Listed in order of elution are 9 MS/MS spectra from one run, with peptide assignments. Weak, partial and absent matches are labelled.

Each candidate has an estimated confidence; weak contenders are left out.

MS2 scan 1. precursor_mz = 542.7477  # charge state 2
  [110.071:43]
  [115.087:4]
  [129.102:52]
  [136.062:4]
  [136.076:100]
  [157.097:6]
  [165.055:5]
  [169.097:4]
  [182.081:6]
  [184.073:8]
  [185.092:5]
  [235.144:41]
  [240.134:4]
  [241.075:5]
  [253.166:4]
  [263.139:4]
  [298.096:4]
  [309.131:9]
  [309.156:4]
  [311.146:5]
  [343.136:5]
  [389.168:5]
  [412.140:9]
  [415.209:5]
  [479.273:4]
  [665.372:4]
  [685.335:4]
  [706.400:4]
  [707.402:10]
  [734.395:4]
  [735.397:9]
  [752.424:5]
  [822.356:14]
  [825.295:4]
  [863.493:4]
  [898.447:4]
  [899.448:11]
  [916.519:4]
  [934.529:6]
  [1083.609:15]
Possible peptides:
- YVNGHCTKY (75%)
- none of these (25%)
Annotated peaks: y1 182.081, y7 822.356, b2 263.139, a2 235.144, HC internal 241.075, GHC internal 298.096, NGH internal 309.131, NGHC internal 412.140, imm(H) 110.071, imm(Y) 136.076

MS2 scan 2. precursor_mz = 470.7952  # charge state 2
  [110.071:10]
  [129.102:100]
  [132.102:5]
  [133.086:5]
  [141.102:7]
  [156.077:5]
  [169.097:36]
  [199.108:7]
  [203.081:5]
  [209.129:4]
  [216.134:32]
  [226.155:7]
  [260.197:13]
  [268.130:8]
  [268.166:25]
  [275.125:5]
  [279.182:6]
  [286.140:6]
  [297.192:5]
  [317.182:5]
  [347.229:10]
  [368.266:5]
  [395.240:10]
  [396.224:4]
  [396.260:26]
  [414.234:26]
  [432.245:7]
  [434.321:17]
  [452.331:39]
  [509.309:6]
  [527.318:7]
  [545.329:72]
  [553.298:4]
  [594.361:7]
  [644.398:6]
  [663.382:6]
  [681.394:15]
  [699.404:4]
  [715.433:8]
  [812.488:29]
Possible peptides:
- KPAVPTSKL (99%)
Mods: none
Calculated monoisotopic mass: 939.5753 Da
Backbone bonds with an ion: 7 of 8
Protein's organism: Homo sapiens
Annotated peaks: y1 132.102, y2 260.197, y3 347.229, y5 545.329, y6 644.398, y7 715.433, y8 812.488, b2 226.155, b3 297.192, b4 396.260, b6 594.361, b7 681.394, y5-H2O 527.318, b2-NH3 209.129, b3-H2O 279.182, b7-H2O 663.382, a4 368.266, PTS-H2O internal 268.130, PAV internal 268.166, PTS internal 286.140, TSK internal 317.182, PTSK internal 414.234, PAVPTS internal 553.298

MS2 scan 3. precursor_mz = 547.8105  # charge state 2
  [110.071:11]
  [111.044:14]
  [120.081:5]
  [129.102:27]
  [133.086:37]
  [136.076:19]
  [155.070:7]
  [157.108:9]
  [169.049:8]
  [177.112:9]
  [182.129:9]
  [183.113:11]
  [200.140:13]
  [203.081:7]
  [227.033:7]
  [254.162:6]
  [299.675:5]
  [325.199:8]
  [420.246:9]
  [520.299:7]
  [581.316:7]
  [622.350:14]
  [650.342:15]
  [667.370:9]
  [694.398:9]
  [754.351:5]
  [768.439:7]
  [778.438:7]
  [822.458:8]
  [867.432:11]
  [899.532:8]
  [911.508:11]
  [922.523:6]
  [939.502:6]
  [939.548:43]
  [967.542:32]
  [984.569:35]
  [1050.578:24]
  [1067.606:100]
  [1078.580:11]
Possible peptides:
- RPAPPMKGQL (75%)
- none of these (25%)
Annotated peaks: b2 254.162, b3 325.199, b6 650.342, b7 778.438, a6 622.350

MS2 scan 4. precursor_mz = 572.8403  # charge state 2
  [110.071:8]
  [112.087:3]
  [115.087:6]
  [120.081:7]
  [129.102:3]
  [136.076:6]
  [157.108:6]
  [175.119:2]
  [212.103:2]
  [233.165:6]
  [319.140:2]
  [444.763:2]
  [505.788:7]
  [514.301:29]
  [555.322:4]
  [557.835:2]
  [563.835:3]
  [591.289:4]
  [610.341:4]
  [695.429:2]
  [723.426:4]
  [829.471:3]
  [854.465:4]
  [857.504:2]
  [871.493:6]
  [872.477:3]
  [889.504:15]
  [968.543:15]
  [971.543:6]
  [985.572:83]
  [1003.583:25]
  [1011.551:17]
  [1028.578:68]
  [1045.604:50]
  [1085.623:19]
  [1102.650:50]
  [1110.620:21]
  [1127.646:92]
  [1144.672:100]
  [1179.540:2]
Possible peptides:
- RNISRIMRV (90%)
Mods: none
Calculated monoisotopic mass: 1143.6659 Da
Backbone bonds with an ion: 2 of 8
Protein's organism: Homo sapiens
Annotated peaks: b7 871.493, b8++ 514.301, y7-NH3 857.504, y8-NH3 971.543, b5-NH3 610.341, b6-NH3 723.426, b7-NH3 854.465, b8-NH3++ 505.788, p-H2O++ 563.835, p 1144.672, imm(R-NH3) 112.087

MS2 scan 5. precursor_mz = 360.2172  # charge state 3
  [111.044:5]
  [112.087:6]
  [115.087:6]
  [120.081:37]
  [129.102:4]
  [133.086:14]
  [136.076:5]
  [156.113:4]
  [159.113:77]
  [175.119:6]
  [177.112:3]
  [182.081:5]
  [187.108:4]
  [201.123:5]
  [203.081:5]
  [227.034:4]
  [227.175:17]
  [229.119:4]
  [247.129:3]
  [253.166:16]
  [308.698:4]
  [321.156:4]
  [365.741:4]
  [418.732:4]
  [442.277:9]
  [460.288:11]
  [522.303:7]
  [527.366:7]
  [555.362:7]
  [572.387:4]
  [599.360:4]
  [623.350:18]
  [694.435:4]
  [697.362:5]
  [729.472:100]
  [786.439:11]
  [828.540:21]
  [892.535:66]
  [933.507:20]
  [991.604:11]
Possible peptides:
- SVLRTALRY (99%)
Mods: none
Calculated monoisotopic mass: 1077.6295 Da
Backbone bonds with an ion: 5 of 8
Protein's organism: Homo sapiens
Annotated peaks: y1 182.081, y4 522.303, y5 623.350, y7 892.535, y8 991.604, b2 187.108, y2-NH3 321.156, a2 159.113, LRTA internal 442.277, imm(R-NH3) 112.087, imm(Y) 136.076

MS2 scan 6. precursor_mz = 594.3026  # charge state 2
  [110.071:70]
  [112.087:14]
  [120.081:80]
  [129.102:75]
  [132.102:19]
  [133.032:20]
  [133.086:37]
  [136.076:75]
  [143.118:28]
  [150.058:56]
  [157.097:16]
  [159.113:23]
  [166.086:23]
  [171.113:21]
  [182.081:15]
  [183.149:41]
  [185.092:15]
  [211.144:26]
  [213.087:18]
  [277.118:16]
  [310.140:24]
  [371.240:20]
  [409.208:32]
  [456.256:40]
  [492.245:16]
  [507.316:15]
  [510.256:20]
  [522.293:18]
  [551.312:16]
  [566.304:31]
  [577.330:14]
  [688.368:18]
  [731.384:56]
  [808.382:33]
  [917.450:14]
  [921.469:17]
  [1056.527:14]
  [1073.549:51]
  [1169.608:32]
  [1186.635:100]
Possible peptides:
- LPPDVTTQSVM (90%)
Mods: none
Calculated monoisotopic mass: 1186.5904 Da
Backbone bonds with an ion: 3 of 10
Protein's organism: Homo sapiens
Annotated peaks: y1 150.058, b2 211.144, b5 522.293, b9-H2O 921.469, a2 183.149

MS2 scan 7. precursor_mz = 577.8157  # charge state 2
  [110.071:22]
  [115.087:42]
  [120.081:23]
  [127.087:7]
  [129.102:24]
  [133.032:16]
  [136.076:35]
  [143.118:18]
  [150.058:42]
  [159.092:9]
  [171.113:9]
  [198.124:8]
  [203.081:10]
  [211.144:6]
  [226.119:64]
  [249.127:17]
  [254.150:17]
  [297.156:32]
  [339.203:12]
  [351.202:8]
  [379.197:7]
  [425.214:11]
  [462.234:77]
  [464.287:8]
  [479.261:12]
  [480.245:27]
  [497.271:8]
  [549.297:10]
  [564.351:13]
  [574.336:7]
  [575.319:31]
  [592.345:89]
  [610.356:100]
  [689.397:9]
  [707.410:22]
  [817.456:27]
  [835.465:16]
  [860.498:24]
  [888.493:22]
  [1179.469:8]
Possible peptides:
- QPLGTLPQAVM (99%)
Mods: none
Calculated monoisotopic mass: 1153.6165 Da
Backbone bonds with an ion: 8 of 10
Protein's organism: Homo sapiens
Annotated peaks: y1 150.058, y2 249.127, b2 226.119, b3 339.203, b5 497.271, b6 610.356, b7 707.410, b8 835.465, b4-NH3 379.197, b5-H2O 479.261, b5-NH3 480.245, b6-H2O 592.345, b7-H2O 689.397, b8-H2O 817.456, b9-H2O 888.493, a2 198.124, LG-CO internal 143.118, LG internal 171.113, PL internal 211.144, PQA internal 297.156

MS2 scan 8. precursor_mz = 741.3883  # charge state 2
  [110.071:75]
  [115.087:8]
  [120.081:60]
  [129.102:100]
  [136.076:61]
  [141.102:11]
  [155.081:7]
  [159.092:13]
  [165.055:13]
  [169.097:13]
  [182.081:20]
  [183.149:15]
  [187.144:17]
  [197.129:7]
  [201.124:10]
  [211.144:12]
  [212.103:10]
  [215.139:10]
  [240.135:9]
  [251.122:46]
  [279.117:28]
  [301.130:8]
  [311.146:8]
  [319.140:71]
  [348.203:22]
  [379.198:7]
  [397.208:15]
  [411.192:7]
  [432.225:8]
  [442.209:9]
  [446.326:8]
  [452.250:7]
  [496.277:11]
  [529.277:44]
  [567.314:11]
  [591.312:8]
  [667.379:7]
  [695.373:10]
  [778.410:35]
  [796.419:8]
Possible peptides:
- MFLPPTTVAGATLY (60%)
- none of these (40%)
Annotated peaks: y1 182.081, b2 279.117, a2 251.122, PPTT internal 397.208, PPTTV internal 496.277, PPTTVA internal 567.314, imm(F) 120.081, imm(Y) 136.076

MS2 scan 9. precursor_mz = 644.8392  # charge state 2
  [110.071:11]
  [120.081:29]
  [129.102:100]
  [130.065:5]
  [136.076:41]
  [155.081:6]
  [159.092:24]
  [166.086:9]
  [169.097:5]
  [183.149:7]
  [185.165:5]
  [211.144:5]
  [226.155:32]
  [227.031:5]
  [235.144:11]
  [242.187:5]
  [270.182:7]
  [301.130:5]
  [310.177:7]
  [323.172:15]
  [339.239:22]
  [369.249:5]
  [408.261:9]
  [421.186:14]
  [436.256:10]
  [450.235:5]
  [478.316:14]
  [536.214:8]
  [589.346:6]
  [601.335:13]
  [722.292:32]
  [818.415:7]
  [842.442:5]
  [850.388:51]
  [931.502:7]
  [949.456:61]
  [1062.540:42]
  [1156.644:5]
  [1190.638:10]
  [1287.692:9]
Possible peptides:
- VYWNVGFLKY (45%)
- none of these (55%)
Annotated peaks: y2 310.177, a2 235.144, imm(F) 120.081, imm(Y) 136.076, imm(W) 159.092

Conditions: The sample is from Homo sapiens. Conditions of this sample: material: lung tumor tissue; clinical group: non-small cell lung carcinoma; extract: MHC class I immunoprecipitation (W6/32), eluted peptides. The analysis was done without digesting the sample with a protease. The measurements were made on orbitrap.